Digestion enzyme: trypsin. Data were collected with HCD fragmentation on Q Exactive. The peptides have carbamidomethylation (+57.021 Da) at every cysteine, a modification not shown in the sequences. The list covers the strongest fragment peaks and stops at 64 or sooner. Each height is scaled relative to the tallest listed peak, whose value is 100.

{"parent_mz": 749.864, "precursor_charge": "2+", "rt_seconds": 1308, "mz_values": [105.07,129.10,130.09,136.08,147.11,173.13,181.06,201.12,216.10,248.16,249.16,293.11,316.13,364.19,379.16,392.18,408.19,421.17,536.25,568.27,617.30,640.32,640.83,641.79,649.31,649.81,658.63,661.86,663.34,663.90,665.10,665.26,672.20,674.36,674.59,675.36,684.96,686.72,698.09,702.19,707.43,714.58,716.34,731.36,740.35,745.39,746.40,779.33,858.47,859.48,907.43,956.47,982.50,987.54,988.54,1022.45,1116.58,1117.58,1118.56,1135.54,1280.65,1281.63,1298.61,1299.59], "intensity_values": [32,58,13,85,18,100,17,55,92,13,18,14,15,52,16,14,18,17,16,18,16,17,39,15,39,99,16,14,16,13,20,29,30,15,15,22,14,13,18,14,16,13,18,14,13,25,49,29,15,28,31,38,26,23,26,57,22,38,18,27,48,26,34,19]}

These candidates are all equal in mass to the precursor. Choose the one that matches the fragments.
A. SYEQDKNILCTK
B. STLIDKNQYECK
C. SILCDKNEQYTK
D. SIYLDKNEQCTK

The answer is D.

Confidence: very high
Fragment matches: y1-18 at 129.10 | y1-17 at 130.09 | imm(Y) at 136.08 | y1 at 147.11 | a2 at 173.13 | b2 at 201.12 | y2 at 248.16 | b3 at 364.19 | int(YLD) at 392.18 | y3 at 408.19 | y4 at 536.25 | y9^2 at 568.27 | y10^2 at 649.81 | y6 at 779.33 | y7 at 907.43 | y8 at 1022.45 | y9 at 1135.54 | y10 at 1298.61